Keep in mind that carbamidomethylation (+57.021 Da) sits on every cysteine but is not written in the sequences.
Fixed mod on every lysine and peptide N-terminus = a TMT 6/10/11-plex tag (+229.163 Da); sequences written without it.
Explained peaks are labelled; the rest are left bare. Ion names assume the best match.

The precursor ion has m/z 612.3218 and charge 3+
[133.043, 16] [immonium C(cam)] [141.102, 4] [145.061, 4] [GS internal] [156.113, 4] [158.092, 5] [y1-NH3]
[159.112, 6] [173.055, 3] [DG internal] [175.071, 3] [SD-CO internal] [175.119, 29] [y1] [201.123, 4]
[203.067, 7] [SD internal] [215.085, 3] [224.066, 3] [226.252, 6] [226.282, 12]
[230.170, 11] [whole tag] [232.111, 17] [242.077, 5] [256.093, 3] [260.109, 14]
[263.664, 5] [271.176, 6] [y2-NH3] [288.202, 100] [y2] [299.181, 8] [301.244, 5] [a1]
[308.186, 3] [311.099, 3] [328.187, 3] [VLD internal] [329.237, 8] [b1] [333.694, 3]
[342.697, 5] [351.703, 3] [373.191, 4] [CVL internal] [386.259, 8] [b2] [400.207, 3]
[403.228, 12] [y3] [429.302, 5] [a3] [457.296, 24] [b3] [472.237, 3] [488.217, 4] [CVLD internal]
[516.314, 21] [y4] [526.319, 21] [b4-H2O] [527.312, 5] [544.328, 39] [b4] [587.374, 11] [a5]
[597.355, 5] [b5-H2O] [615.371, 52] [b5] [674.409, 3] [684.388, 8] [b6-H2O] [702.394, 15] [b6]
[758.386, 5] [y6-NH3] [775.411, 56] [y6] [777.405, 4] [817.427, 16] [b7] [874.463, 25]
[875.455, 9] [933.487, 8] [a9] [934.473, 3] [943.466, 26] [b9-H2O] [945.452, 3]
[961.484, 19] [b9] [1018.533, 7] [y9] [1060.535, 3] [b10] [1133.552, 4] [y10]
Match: VGASASDGSVCVLDLR
Confidence in the match: 99%
PTMs: only the fixed ones | Theoretical neutral mass: 1833.9458 Da | Matched intensity: 77% | Backbone bonds with an ion: 13 of 15 | Measured neutral mass: 1833.944 Da

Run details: In terms of species, the sample is from Homo sapiens. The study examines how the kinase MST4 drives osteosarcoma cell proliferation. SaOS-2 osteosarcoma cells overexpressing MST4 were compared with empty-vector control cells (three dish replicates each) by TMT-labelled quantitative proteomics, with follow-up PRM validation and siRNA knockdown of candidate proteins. Recorded for this sample: strain: SaOS-2; material: osteosarcoma cells; tmt mix: MST4 overexpression and empty vector control, three replicates each. Enzymatic digestion was performed using trypsin. Instrument: Orbitrap Fusion, HCD.